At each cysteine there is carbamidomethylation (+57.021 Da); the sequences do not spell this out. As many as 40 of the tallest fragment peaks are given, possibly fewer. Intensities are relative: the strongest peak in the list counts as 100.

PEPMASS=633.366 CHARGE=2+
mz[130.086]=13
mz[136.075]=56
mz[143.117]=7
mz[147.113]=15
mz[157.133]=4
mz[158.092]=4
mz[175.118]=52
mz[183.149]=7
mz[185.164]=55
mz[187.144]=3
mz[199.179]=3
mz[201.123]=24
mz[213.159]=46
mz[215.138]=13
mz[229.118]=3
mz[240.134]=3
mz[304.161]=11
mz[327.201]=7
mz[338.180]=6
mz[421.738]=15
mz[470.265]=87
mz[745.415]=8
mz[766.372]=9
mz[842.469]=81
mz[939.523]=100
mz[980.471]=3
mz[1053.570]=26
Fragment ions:
- y1, 175.118
- y2, 304.161
- y6, 745.415
- y7, 842.469
- y7++, 421.738
- y8, 939.523
- y8++, 470.265
- y9, 1053.570
- b2, 213.159
- b3, 327.201
- y1-NH3, 158.092
- a2, 185.164
- internal LT-CO, 187.144
- internal LT, 215.138
What it could be:
1. VLNPPLTLNER (0.99)
PTMs: none | Formula: C56H96N16O17 | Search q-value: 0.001 | Order not fixed by the main ion series: V1-L2, L6-N9

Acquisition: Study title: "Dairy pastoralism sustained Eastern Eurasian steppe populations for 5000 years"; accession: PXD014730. The sample: organism: Homo sapiens (ancient); material: dental calculus; extract: demineralized, SP3 protein extraction. Digest: trypsin. Instrument of acquisition: Q Exactive.